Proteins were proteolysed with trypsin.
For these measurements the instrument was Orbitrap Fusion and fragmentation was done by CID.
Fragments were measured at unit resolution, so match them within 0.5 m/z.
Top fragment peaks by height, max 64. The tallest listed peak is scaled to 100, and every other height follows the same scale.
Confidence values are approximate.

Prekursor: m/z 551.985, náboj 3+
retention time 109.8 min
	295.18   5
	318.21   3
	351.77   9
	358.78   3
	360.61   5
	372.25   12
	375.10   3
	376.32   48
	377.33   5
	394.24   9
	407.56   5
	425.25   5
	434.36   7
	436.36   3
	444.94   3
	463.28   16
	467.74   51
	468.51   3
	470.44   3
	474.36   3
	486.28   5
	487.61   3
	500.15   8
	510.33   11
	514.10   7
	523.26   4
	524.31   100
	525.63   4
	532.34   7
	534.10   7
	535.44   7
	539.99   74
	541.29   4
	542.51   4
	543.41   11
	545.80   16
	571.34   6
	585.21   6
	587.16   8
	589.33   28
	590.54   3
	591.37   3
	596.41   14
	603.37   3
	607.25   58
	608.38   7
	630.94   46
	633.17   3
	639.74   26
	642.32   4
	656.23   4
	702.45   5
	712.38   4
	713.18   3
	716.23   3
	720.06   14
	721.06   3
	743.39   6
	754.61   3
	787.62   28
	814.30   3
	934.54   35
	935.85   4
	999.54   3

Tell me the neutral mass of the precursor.
The neutral mass is 1652.933 Da, from (m/z − 1.00728) × 3.

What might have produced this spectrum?
(+229.16)-VNC(+57.02)LAFIGSSK(+229.16)
Probability: 0.99
Next best: -

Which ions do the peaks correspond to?
376.32 (y1+); 463.28 (y2+); 607.25 (y4+); 434.36 (y6++); 603.37 (b3+); 787.62 (b5+); 394.24 (b5++); 934.54 (b6+); 467.74 (b6++); 524.31 (b7++); 596.41 (b9++); 639.74 (b10++); 532.34 (y3-H2O+); 589.33 (y4-H2O+); 351.77 (y5-H2O++); 630.94 (b10-H2O++); 377.33 (y1+ iso1); 608.38 (y4+ iso1)

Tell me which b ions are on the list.
b3, b5, b6, b7, b9 and b10.

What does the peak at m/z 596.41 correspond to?
For m/z 596.41, the assignment is b9++: the first 9 residues (VNCLAFIGS), charge 2+.